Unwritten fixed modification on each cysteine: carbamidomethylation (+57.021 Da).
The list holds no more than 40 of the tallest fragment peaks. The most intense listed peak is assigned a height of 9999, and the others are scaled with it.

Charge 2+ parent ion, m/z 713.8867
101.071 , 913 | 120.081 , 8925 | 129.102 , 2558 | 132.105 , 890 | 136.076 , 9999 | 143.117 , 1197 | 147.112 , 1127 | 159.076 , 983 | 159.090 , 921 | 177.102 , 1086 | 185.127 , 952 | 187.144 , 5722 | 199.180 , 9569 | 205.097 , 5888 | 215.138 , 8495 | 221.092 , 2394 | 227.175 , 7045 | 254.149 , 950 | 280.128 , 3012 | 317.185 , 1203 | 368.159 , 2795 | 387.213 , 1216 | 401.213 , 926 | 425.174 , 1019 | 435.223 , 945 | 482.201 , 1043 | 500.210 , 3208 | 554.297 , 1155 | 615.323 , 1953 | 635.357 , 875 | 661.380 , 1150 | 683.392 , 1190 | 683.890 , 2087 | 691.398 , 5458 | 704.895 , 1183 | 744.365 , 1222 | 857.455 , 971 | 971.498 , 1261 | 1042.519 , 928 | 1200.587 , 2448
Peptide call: LLASANLEEVTMK[+8.0142]
P(correct): 0.99
Next best: n/a
Modified residues: a heavy SILAC label on K13
Monoisotopic mass: 1425.7629 Da
Mass error: -2.8 ppm
Share of listed intensity explained: 27%
Cleavages seen: 7 of 12
Species: Homo sapiens
Observed mass: 1425.759 Da
Peak identities:
101.071 , 913 n/a | 120.081 , 8925 n/a | 129.102 , 2558 n/a | 132.105 , 890 n/a | 136.076 , 9999 n/a | 143.117 , 1197 n/a | 147.112 , 1127 n/a | 159.076 , 983 n/a | 159.090 , 921 n/a | 177.102 , 1086 n/a | 185.127 , 952 n/a | 187.144 , 5722 n/a | 199.180 , 9569 a2 | 205.097 , 5888 n/a | 215.138 , 8495 n/a | 221.092 , 2394 n/a | 227.175 , 7045 b2 | 254.149 , 950 n/a | 280.128 , 3012 n/a | 317.185 , 1203 n/a | 368.159 , 2795 n/a | 387.213 , 1216 y3 | 401.213 , 926 n/a | 425.174 , 1019 n/a | 435.223 , 945 n/a | 482.201 , 1043 n/a | 500.210 , 3208 n/a | 554.297 , 1155 n/a | 615.323 , 1953 y5 | 635.357 , 875 n/a | 661.380 , 1150 n/a | 683.392 , 1190 b7 | 683.890 , 2087 n/a | 691.398 , 5458 n/a | 704.895 , 1183 prec-H2O++ | 744.365 , 1222 y6 | 857.455 , 971 y7 | 971.498 , 1261 y8 | 1042.519 , 928 y9 | 1200.587 , 2448 y11

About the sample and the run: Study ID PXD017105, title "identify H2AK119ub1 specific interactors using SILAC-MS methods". Species: Homo sapiens. Conditions of this sample: strain: HEK293T; material: nuclear extract pull-down; extract: mononucleosome pull-down, in-gel digest; bait: H2AK119ub1 mononucleosome and unmodified H2A mononucleosome mixed. The enzyme used for digestion was trypsin. Spectra were recorded on Q Exactive using HCD fragmentation.